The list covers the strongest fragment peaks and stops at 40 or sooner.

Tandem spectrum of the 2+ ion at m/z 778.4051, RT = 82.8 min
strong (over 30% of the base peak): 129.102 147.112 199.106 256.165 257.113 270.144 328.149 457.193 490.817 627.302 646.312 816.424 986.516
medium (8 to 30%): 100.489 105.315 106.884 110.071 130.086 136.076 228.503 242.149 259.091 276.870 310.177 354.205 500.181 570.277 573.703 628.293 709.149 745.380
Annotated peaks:
| m/z | ion |
|---|---|
| 147.11 | y1 +K |
| 646.31 | y6 |
| 745.38 | y7 +V |
| 816.42 | y8 +A |
| 986.52 | y10 +GI |
| 257.11 | b2 +[Formyl]-DL |
| 328.15 | b3 +A |
| 457.19 | b4 +E |
| 570.28 | b5 +I |
| 627.30 | b6 +G |
| 129.10 | y1-H2O |
| 130.09 | y1-NH3 |
| 628.29 | y6-H2O |
| 242.15 | internal GIA |
Top candidate: [Formyl]-DLAEIGIAVGNNDVK (90%)
Mass error: +4.3 ppm
Explained intensity: 62%
Cleavages seen: 9 of 14
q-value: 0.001
Organism: Homo sapiens
Order taken from the database: D1-L2, G10-V14

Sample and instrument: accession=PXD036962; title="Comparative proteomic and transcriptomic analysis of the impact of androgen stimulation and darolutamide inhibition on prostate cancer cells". Sample: Homo sapiens. The sample: strain: VCaP; material: prostate cancer cell line. Digestion: trypsin. The measurements used Q Exactive Plus as the mass spectrometer and HCD for fragmentation.